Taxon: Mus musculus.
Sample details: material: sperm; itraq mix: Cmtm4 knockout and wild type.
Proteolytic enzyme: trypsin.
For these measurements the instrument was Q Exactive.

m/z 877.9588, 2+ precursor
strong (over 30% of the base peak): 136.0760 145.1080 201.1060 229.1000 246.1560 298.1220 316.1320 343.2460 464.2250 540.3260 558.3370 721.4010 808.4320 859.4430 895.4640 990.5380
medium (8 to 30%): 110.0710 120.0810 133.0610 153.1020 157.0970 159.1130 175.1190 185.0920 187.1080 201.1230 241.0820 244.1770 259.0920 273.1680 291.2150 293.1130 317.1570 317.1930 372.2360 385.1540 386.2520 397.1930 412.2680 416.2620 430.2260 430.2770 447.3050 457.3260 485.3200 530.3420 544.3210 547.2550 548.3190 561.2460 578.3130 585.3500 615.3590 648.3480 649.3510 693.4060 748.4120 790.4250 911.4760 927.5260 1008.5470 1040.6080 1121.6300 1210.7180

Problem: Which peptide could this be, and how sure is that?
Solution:
- (+144.10)-VVSQYSSLLSPMSVN, probability 99%

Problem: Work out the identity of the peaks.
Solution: immonium Y (136.0760); internal SPM-18 (298.1220); b4 (558.3370); b5 (721.4010); b8-18 (990.5380); internal SPM (316.1320); b2 (343.2460); b4-18 (540.3260); b7 (895.4640); tag ion (145.1080); b6 (808.4320); y1 (133.0610); b6-18 (790.4250); b1 (244.1770); y5 (547.2550); b3 (430.2770); b3-18 (412.2680); b8 (1008.5470); a4 (530.3420); a5 (693.4060); b9 (1121.6300)

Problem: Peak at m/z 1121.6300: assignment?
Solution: It is b9 at m/z 1121.6300: the first 9 residues (VVSQYSSLL), charge 1+.